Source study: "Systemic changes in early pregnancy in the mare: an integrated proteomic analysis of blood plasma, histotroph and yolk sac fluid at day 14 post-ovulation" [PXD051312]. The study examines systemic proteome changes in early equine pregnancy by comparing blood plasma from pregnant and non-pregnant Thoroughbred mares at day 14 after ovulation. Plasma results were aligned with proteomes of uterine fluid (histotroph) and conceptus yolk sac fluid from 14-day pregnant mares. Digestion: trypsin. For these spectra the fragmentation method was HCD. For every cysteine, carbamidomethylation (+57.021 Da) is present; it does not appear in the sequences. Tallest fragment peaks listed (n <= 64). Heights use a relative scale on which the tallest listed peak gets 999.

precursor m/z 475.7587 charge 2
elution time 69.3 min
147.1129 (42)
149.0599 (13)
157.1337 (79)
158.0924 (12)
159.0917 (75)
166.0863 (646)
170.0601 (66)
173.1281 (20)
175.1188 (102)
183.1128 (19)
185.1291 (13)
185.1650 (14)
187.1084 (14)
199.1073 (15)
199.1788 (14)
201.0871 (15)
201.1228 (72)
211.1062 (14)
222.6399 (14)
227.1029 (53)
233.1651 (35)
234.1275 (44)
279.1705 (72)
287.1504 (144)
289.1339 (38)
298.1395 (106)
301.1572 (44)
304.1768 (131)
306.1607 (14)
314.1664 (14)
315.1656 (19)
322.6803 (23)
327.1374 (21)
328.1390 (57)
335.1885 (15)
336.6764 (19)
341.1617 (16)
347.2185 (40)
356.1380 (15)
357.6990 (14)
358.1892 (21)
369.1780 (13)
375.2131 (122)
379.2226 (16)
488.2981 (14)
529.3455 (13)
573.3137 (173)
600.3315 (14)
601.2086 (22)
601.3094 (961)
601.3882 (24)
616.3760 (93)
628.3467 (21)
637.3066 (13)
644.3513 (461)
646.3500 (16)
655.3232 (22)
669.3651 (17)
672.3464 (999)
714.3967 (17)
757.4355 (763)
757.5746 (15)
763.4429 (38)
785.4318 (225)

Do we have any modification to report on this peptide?
No.

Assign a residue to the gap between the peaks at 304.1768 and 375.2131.
The gap equals 71.0363 and corresponds to alanine (A), which has a residue mass of 71.0371.

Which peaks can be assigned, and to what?
166.0863: y1
279.1705: y2
304.1768: b2
375.2131: b3
601.3094: b5
301.1572: b5++
672.3464: b6
336.6764: b6++
785.4318: b7
287.1504: b2-NH3
358.1892: b3-NH3
655.3232: b6-NH3
347.2185: a3
573.3137: a5
644.3513: a6
757.4355: a7
157.1337: internal-AL-CO
185.1291: internal-AL
199.1073: internal-PE-CO
201.0871: internal-EA
227.1029: internal-PE
298.1395: internal-APE
369.1780: internal-APEA

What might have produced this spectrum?
1. FRAPEALF (95%)

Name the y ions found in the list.
y1 and y2.

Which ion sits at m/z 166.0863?
Assignment for m/z 166.0863: y1, i.e. the last residue (F), charge 1+.

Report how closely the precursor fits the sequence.
Theoretical m/z 475.7584; mass error +0.7 ppm.

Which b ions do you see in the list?
b2, b3, b5, b6 and b7.